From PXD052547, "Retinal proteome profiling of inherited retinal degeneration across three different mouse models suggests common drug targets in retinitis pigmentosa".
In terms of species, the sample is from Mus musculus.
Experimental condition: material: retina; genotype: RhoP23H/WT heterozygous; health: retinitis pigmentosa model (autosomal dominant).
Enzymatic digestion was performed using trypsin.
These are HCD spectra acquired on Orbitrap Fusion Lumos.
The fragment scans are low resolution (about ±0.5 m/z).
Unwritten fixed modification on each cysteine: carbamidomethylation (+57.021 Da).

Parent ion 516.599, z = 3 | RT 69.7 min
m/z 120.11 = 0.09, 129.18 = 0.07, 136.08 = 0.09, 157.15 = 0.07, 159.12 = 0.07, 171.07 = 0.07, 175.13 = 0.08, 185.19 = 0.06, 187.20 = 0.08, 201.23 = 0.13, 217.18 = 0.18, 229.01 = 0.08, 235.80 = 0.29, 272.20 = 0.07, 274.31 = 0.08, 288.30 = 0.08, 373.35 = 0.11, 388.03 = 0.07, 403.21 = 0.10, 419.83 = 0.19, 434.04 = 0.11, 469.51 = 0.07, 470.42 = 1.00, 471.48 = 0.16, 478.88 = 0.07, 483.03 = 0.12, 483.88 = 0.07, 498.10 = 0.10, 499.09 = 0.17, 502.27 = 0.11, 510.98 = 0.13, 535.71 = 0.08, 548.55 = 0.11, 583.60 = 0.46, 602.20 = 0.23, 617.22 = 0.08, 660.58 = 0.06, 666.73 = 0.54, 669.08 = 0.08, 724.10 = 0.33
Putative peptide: TDESQPWVLPVVR, carrying a sodium ion in place of a proton (+21.982 Da) at an undetermined site
Confidence: highly likely, 90%
From protein: Aspartate aminotransferase, cytoplasmic (Got1, P05201)
Species: Mus musculus
Neutral mass: 1546.775 Da
Matched peaks:
y4: 470.42
y11^2: 666.73
y5: 583.60
y12^2: 724.10
y4^2: 235.80
b2: 217.18
y4 13C: 471.48
prec-H2O^3: 510.98
y3: 373.35
b7^2: 434.04
y1: 175.13
y3^2: 187.20
y2: 274.31
y1-H2O: 157.15
immonium W: 159.12